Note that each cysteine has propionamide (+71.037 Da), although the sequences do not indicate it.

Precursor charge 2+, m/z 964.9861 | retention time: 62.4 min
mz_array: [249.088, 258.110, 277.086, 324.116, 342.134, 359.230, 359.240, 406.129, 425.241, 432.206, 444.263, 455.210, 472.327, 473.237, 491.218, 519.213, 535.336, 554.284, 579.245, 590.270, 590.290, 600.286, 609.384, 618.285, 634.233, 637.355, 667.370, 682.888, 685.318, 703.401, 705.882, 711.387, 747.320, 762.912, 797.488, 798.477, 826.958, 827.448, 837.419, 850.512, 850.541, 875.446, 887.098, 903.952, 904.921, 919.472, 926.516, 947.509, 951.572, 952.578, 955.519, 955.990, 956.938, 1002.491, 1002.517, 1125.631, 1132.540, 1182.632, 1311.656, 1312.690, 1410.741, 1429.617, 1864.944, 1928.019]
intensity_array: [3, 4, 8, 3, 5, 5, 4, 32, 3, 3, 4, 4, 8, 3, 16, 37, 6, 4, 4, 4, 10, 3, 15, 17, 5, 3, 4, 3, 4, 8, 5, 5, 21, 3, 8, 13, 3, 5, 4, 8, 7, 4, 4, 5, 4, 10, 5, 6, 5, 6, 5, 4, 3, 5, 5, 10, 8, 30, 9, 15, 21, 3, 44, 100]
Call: M[Oxidation]EEIVEGCTGALHILAR
Posterior probability: 99%
Modified residues: oxidation on M1; Elemental formula: C81H137N23O27S2; Calculated mass: 1927.9496 Da; Precursor error: +4.2 ppm; Share of listed intensity explained: 43%; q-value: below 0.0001
Explained peaks: b4 (519.21), b3 (406.13), y11 (1182.63), b6 (747.32), y13 (1410.74), b5 (618.29), a4 (491.22), y5 (609.38), y10 (1125.63), a5 (590.29), y8 (850.51), y4 (472.33), b2 (277.09), y9 iso1 (952.58), y9 (951.57), y13++ (705.88), b5-CH4SO (554.28), precursor-H2O++ (955.99), y3 (359.24), y15++ (826.96), a2 (249.09)

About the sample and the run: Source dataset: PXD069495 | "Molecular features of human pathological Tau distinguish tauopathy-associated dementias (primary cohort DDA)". The sample was sourced from Homo sapiens. Sample details: material: cerebral cortex; clinical group: Alzheimer disease; extract: sarkosyl-insoluble fraction. The sample was digested using trypsin. The mass spectrometer was timsTOF Pro.